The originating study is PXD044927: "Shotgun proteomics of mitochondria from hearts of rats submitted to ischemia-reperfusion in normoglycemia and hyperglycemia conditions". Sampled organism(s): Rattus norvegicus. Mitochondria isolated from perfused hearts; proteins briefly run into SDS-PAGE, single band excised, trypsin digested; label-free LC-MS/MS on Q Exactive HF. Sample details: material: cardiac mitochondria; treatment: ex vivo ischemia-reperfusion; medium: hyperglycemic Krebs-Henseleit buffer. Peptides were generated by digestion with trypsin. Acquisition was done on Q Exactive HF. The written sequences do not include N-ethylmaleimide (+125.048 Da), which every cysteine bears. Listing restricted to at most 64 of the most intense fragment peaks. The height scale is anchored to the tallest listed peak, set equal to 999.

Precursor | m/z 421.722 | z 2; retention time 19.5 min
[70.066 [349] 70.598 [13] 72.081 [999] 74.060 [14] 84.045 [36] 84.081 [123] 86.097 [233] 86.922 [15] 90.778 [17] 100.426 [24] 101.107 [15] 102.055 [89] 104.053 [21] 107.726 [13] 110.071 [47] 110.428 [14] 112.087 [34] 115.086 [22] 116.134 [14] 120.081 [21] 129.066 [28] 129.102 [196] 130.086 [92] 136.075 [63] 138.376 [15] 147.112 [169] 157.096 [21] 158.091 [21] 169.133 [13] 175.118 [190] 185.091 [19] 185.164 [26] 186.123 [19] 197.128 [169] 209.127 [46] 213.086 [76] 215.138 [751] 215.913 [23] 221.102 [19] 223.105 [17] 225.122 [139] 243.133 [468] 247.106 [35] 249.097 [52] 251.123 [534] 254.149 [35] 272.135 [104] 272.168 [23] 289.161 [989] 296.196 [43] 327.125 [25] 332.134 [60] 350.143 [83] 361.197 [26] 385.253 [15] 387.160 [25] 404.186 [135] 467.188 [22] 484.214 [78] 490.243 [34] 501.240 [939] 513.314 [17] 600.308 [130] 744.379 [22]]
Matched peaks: 175.118 [y1 +R], 289.161 [y2 +N], 404.186 [y3 +D], 501.240 [y4 +P], 251.123 [y4 2+], 600.308 [y5 +V], 243.133 [b2 +EL], 158.091 [y1-NH3], 272.135 [y2-NH3], 387.160 [y3-NH3], 484.214 [y4-NH3], 225.122 [b2-H2O], 102.055 [a1], 215.138 [a2], 169.133 [internal-VP-CO], 185.091 [internal-PD-CO], 197.128 [internal-VP], 213.086 [internal-PD], 70.066 [P immonium], 72.081 [V immonium], 84.045 [E-H2O immonium], 86.097 [L/I immonium], 112.087 [R-NH3 immonium]
Best hit: ELVPDNR (prob. 0.99)
Mods: none; Calculated mass: 841.4294 Da; Intensity explained: 80%; Bonds covered: 5 of 6; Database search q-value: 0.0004; Species: Rattus norvegicus